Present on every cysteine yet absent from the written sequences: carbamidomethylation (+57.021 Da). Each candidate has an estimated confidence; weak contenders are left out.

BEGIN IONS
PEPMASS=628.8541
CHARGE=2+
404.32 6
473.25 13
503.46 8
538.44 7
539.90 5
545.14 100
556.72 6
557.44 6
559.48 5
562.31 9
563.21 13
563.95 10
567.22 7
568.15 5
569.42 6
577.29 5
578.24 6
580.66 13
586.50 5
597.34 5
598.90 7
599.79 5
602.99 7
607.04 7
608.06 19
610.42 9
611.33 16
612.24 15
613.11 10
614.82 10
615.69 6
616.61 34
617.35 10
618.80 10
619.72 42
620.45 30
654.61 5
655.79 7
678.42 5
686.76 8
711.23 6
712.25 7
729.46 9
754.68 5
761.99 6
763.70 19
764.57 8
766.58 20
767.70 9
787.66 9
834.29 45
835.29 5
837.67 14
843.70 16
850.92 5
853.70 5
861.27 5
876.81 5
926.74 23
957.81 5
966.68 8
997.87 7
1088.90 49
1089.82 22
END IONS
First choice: PAPDIFLVAASR
Probability: 0.99
Modified residues: none; Elemental formula: C58H93N15O16; Error: +0.9 ppm; Intensity explained: 39%; Precursor neutral mass: 1255.694 Da; Residues the ladder does not order: P3-D4, A9-R12
Identified fragments: 404.32 -> y4, 503.46 -> y5, 616.61 -> y6, 763.70 -> y7, 876.81 -> y8, 1088.90 -> y10, 545.14 -> y10^2, 580.66 -> y11^2, 754.68 -> b7, 853.70 -> b8, 619.72 -> prec-H2O^2, 764.57 -> y7 isotope, 1089.82 -> y10 isotope

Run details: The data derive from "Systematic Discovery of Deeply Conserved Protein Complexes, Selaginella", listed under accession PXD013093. Organism(s): Selaginella moellendorffii. Co-fractionation mass spectrometry of a native protein extract from the spike moss Selaginella moellendorffii to discover conserved protein complexes. One extract from green tissue was separated by size exclusion chromatography and by a triple-column ion exchange series, and each fraction was analysed by LC-MS/MS. Conditions of this sample: run type: fraction series; material: green tissue; extract: native protein extract, size exclusion chromatography; fraction: SEC fraction 30. The enzyme used for digestion was trypsin. Measured on Orbitrap Fusion Lumos. Low-resolution MS/MS; allow 0.5 m/z on fragment masses.